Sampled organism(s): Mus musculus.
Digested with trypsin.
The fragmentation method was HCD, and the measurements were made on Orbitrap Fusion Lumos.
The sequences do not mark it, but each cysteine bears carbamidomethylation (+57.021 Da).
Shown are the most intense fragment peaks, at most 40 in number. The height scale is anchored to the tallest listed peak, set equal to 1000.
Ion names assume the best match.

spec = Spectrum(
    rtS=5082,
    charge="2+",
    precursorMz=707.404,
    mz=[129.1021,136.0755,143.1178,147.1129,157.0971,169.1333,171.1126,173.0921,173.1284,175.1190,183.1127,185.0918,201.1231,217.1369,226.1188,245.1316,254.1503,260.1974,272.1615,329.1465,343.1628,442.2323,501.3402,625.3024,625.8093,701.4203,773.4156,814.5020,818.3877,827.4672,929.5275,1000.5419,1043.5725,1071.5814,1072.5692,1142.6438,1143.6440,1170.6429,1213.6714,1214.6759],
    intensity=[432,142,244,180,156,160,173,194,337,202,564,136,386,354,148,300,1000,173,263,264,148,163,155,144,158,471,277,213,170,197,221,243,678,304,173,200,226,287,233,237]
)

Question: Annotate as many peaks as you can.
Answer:
147.1129,y1
260.1974,y2
501.3402,y4
701.4203,y6
814.5020,y7
929.5275,y8
1043.5725,y9
1142.6438,y10
1213.6714,y11
201.1231,b2
272.1615,b3
129.1021,y1-H2O
183.1127,b2-H2O
254.1503,b3-H2O
173.1284,a2
143.1178,int(AV-CO)
171.1126,int(AV)
173.0921,int(TA)
329.1465,int(VND)
343.1628,int(NDI)
442.2323,int(VNDI)
1143.6440,y10 13C
1214.6759,y11 13C

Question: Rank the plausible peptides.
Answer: VTAVNDIAEQLLK
How sure: secure

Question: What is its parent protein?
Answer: Spectrin beta chain (Sptbn2, Q68FG2), residues 908 to 920.

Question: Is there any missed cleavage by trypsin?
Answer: No.